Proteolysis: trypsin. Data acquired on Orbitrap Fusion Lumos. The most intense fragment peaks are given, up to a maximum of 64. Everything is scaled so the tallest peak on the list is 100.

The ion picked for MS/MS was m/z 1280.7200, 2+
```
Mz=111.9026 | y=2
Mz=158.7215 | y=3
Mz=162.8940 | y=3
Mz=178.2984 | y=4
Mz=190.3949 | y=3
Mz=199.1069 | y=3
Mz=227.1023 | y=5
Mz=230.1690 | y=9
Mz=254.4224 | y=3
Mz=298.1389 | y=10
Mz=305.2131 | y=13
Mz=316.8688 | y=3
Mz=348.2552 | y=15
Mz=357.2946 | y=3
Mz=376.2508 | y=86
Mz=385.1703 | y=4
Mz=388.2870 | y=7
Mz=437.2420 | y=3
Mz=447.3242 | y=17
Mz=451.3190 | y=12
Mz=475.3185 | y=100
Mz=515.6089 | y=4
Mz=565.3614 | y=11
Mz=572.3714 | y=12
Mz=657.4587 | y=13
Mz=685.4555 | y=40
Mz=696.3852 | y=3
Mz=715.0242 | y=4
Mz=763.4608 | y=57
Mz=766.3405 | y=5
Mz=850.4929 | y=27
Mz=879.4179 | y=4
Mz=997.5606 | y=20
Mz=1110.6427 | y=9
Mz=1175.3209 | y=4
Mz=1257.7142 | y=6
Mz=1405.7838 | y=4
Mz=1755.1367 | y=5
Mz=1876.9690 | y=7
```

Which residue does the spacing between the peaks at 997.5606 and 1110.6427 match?
Measured gap 113.0821 versus residue mass 113.0841: a match to leucine or isoleucine (L/I).

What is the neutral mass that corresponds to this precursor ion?
Result 2559.425 Da; calc: (m/z − 1.00728) × 2.

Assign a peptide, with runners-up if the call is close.
(tmtpro)-AVPIPEASSFFIFSPTNK(tmtpro)
Assignment confidence: almost certain
Not ruled out: -

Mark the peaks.
y1 = 451.3190; y2 = 565.3614; y4 = 763.4608; y5 = 850.4929; y6 = 997.5606; y7 = 1110.6427; y8 = 1257.7142; b1 = 376.2508; b2 = 475.3185; b3 = 572.3714; b4 = 685.4555; a1 = 348.2552; a2 = 447.3242; a4 = 657.4587; int. PT = 199.1069; int. PE = 227.1023; int. PEA = 298.1389; int. PEAS = 385.1703; whole tag = 305.2131

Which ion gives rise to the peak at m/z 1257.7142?
Ion y8 is the peak at m/z 1257.7142: the last 8 residues (FIFSPTNK), charge 1+.

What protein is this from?
Voltage-dependent L-type calcium channel subunit alpha-1S (Cacna1s, Q02789), residues 770 to 787.

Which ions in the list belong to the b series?
b1, b2, b3 and b4.

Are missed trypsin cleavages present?
No missed sites.